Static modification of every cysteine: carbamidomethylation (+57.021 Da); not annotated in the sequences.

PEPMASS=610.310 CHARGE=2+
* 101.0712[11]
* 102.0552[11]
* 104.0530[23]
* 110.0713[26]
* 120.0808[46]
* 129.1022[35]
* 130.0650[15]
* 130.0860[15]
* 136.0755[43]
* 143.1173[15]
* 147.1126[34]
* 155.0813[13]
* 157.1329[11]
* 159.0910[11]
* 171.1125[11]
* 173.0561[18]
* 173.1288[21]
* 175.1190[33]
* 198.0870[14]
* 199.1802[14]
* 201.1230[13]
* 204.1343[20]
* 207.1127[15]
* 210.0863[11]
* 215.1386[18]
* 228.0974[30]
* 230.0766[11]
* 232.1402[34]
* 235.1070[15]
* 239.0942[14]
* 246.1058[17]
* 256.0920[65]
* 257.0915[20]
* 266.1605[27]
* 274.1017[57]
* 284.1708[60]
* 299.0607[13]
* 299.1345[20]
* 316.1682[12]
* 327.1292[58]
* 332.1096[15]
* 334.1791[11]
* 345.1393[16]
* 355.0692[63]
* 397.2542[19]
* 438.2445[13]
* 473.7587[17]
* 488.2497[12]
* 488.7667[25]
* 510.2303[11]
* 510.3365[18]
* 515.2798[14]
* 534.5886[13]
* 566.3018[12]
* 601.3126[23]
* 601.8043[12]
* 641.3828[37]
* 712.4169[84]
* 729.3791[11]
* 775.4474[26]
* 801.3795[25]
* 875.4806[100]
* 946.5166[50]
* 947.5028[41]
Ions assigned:
875.4806 y7
712.4169 y6
256.0920 b3-H2O
284.1708 y2
327.1292 b4-H2O
274.1017 b3
946.5166 y8
136.0755 Y immonium
641.3828 y5
129.1022 y1-H2O
147.1126 y1
266.1605 y2-H2O
110.0713 H immonium
104.0530 M immonium
601.3126 prec-H2O^2+
397.2542 y3
510.3365 y4
173.0561 b2
473.7587 y8^2+
246.1058 a3
345.1393 b4
235.1070 internal AY
130.0860 y1-NH3
207.1127 internal AY-CO
515.2798 y9-H2O^2+
438.2445 y7^2+
601.8043 prec-NH3^2+
316.1682 internal AML
Best candidate: DGTAYAMLLHK - confident
Elemental formula: C54H86N14O16S
Monoisotopic mass: 1218.6067 Da
Backbone bonds with an ion: 9 of 10
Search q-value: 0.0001
Precursor neutral mass: 1218.605 Da

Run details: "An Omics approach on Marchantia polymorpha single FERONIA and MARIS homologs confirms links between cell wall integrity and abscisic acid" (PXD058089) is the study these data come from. Organism of origin: Marchantia polymorpha. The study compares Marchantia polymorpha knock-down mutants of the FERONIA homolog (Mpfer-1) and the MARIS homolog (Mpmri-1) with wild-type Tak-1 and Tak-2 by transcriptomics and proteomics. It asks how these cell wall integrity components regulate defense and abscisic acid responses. Protein digestion was performed with trypsin. Fragment spectra were generated by HCD and measured on Q Exactive Plus.